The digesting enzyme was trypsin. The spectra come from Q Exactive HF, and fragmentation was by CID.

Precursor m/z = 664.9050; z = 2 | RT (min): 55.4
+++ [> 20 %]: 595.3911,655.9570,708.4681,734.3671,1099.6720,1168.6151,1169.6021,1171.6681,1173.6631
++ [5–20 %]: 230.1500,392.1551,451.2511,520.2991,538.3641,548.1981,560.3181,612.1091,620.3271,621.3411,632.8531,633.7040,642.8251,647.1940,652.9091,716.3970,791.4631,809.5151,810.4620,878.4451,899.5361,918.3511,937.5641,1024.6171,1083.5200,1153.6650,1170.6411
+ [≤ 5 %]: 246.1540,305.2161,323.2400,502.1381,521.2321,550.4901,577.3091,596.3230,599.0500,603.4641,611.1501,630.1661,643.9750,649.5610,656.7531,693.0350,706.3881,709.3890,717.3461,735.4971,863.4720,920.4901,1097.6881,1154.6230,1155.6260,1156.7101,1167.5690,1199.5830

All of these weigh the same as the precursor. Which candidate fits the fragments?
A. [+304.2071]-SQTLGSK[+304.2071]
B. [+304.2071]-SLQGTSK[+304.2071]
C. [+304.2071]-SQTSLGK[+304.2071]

It is A, [+304.2071]-SQTLGSK[+304.2071]. Matches among the b and y ions: 8 for A, 3 for B and 5 for C.

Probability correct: 99%
Labelled peaks: y2 538.3641, y3 595.3911, y4 708.4681, y5 809.5151, y6 937.5641, b2 520.2991, b3 621.3411, b5 791.4631, whole tag 305.2161